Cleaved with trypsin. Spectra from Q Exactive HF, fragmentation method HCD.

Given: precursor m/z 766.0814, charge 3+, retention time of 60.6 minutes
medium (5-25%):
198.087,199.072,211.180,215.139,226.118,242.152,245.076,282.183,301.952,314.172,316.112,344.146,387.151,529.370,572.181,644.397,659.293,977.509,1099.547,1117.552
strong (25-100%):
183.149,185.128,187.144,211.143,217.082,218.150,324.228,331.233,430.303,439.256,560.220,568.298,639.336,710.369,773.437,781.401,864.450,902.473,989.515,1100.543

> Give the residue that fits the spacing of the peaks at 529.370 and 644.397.
For a gap of 115.027, the match is aspartate (D), with residue mass 115.027.

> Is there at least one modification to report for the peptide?
Modifications to report: none.

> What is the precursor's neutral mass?
2295.222 Da [(m/z − 1.00728) × 3].

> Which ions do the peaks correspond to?
218.150 [y(2)]; 331.233 [y(3)]; 430.303 [y(4)]; 529.370 [y(5)]; 644.397 [y(6)]; 773.437 [y(7)]; 902.473 [y(8)]; 989.515 [y(9)]; 185.128 [b(2)]; 282.183 [b(3)]; 1099.547 [y(10)-H2O]; 1100.543 [y(10)-NH3]; 314.172 [internal DVV]; 316.112 [internal DEA]; 324.228 [internal PIL]; 344.146 [internal EDV]; 387.151 [internal DEAA]; 439.256 [internal PILD]; 568.298 [internal PILDE]; 639.336 [internal PILDEA]

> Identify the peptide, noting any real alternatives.
1) LAPILDEAAATLQSEEDVVIAK, secure

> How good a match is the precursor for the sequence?
The error is +0.6 ppm, given a calculated m/z of 766.0809.